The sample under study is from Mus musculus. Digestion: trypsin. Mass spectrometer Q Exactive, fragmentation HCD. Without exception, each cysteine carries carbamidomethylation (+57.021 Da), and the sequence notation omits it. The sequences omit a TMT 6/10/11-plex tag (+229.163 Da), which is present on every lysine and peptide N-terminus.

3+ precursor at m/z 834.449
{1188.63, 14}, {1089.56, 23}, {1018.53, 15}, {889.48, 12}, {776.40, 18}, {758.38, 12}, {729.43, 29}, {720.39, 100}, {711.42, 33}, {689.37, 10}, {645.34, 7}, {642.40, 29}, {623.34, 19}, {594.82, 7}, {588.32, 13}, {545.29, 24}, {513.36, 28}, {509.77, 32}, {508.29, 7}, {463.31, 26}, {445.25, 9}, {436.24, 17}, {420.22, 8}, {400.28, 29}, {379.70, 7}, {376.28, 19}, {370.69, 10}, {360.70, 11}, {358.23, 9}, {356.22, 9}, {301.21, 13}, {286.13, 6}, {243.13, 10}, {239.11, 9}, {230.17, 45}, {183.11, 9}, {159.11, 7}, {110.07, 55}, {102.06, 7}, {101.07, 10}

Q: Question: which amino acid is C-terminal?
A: K, lysine.

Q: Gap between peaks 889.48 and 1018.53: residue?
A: It works out to 129.05, which fits glutamate (E) (residue mass 129.04).

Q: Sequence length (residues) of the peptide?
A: Residue count: 18.

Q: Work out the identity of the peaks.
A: 376.28 y1 +K; 463.31 y2 +S; 623.34 y3 +C; 720.39 y4 +P; 360.70 y4^2; 358.23 b1 +Q; 588.32 b3 +TE; 689.37 b4 +T; 776.40 b5 +S; 889.48 b6 +L; 1018.53 b7 +E; 1089.56 b8 +A; 1188.63 b9 +V; 420.22 y5-H2O^2; 758.38 b5-H2O; 239.11 internal TH; 243.13 internal LE; 356.22 internal LLE; 101.07 Imm-Q; 102.06 Imm-E; 110.07 Imm-H; 230.17 cleaved tag

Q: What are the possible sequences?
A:
#1 QTETSLEAVLLETHPCSK - 0.99

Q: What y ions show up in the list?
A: y1, y2, y3 and y4.

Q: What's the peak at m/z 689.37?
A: mz=689.37; ion=b4; description=the first 4 residues (QTET), charge 1+

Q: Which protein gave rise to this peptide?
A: Proteasome assembly chaperone 1 (Psmg1, Q9JK23), residues 54 to 71.